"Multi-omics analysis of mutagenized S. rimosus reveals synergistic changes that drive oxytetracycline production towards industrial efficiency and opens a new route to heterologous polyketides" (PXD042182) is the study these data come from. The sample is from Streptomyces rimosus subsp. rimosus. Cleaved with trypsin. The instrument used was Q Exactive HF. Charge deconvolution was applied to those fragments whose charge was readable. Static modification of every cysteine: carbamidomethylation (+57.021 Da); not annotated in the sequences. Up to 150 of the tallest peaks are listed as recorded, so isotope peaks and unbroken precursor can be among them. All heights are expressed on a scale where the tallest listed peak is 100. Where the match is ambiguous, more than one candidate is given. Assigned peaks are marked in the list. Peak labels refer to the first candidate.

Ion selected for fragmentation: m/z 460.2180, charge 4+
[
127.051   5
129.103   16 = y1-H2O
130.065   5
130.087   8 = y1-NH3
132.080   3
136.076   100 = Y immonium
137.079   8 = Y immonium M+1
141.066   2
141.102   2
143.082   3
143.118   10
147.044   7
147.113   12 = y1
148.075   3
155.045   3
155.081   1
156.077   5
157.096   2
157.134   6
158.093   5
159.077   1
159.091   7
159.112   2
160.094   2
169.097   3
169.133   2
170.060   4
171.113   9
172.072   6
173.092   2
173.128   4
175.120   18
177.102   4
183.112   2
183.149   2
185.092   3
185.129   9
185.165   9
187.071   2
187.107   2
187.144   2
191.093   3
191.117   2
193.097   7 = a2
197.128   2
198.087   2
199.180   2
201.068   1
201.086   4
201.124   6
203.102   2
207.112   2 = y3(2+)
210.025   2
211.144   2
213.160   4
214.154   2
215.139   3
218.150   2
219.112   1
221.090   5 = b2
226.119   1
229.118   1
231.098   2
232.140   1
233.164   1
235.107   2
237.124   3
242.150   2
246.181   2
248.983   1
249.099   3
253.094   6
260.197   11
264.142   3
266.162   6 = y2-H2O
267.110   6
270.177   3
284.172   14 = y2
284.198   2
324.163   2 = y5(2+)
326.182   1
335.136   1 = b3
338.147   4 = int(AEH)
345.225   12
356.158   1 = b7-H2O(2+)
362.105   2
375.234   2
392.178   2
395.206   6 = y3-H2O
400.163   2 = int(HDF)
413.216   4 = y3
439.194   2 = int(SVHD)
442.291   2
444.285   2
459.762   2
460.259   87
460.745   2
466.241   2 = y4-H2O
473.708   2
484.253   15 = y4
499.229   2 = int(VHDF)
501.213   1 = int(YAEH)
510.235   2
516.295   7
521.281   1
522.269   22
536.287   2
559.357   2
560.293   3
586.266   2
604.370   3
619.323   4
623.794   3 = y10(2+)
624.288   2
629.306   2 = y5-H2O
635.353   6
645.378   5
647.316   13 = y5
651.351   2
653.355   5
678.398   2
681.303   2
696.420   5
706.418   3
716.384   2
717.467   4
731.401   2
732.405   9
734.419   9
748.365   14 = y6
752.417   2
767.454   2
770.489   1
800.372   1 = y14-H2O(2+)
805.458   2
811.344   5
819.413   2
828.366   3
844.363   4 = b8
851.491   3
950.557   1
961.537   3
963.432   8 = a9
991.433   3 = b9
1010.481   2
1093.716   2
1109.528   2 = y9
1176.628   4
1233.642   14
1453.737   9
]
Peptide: YGNASVHDFVTYAEHK
Reliability: 99%
Modified residues: none
Elemental formula: C83H116N22O26
Theoretical neutral mass: 1836.8431 Da
Mass error: -0.1 ppm
Share of listed intensity explained: 34%
Cleavages seen: 12 of 15
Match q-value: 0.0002
Source protein: Aminopeptidase N (pepN1, A0ABY3YV62)
Taxon: Streptomyces rimosus
Precursor neutral mass: 1836.843 Da
Order taken from the database: Y1-G2, A4-V6